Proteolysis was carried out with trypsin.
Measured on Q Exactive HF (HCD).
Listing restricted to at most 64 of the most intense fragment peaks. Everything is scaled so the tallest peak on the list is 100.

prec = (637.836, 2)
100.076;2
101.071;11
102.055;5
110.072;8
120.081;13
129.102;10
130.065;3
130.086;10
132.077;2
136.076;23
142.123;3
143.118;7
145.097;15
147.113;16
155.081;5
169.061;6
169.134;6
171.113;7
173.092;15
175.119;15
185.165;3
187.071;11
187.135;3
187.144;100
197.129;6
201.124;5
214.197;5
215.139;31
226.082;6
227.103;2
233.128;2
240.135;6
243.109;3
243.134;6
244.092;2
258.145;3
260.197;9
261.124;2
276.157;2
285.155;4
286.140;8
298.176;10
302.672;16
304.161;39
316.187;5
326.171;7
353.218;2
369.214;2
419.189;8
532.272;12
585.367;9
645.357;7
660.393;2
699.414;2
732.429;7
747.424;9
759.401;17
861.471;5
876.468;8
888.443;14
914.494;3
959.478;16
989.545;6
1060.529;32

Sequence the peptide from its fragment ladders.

Precursor neutral mass is 1273.657 Da (m/z 637.836, charge state 2+).

y series from the C-terminal end, starting value H2O + H+ (19.018):
y1 175.119: +156.101 = R
y2 304.161: +129.042 = E
y3 419.189: +115.028 = D
y4 532.272: +113.083 = L/I
y5 645.357: +113.085 = L/I
y6 759.401: +114.044 = N
y7 888.443: +129.042 = E
y8 959.478: +71.035 = A
y9 1060.529: +101.051 = T
MH+ - last y ion: 214.14 = perhaps L/I + T (order unknown)

Take a proton (1.007) as the start and read the b series from the N-terminus:
b2 215.139: +214.132 = perhaps L/I + T (order unknown)
b3 316.187: +101.048 = T

That gives <214.132>TAENLLDER; these steps do not settle the rest. Mass does not tell L from I, so L stands for either.

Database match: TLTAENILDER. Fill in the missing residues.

214.132 Da is TL, whose residues add up to 214.132.
Peptide mass: 1273.651 Da (calculated).

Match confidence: very strong
Marked peaks: 187.144 a2 | 304.161 y2 | 1060.529 y9 | 215.139 b2 | 759.401 y6 | 959.478 y8 | 175.119 y1 | 173.092 int(TA) | 145.097 int(TA-CO) | 888.443 y7 | 532.272 y4 | 298.176 b3-H2O | 419.189 y3 | 645.357 y5 | 197.129 b2-H2O | 226.082 int(EN-H2O) | 316.187 b3 | 155.081 int(TA-H2O) | 102.055 Imm-E | 369.214 b4-H2O | 244.092 int(EN)